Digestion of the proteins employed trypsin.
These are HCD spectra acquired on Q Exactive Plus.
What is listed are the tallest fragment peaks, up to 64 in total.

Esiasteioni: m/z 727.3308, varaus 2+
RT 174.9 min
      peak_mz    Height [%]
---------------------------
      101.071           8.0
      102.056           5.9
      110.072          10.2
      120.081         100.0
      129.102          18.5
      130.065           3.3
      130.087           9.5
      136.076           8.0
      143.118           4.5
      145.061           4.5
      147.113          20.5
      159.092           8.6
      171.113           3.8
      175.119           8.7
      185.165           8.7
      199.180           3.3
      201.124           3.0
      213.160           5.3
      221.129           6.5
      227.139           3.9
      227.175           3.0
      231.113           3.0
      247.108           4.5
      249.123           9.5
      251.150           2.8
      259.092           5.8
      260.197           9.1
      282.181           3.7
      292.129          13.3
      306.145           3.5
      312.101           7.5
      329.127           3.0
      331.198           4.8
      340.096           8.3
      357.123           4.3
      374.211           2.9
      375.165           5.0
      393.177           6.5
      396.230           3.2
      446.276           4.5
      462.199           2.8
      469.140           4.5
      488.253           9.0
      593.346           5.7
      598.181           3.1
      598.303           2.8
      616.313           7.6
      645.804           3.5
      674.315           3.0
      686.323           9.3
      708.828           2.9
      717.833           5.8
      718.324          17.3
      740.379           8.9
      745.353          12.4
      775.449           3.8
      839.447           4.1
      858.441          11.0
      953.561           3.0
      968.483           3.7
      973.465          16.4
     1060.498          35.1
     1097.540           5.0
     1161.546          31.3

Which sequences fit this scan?
* QC(nem)EEVM(ox)FWIK (firm)

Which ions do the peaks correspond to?
101.071 (a1), 102.056 (imm(E)), 120.081 (imm(F)), 129.102 (y1-H2O), 130.087 (y1-NH3), 147.113 (y1), 159.092 (imm(W)), 259.092 (int(EE)), 260.197 (y2), 329.127 (a2), 340.096 (b2-NH3), 357.123 (b2), 446.276 (y3), 469.140 (b3-NH3), 593.346 (y4), 598.181 (b4-NH3), 718.324 (parent-H2O 2+), 740.379 (y5), 775.449 (y6-CH4SO), 839.447 (y6), 968.483 (y7), 1097.540 (y8)

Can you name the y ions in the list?
y1, y2, y3, y4, y5, y6, y7 and y8.

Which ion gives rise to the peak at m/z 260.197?
You are looking at y2 at m/z 260.197, which corresponds to the last 2 residues (IK), charge 1+.

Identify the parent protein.
Spectrin alpha chain (alpha-Spec, P13395), residues 160 to 169.

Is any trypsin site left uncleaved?
Zero missed sites.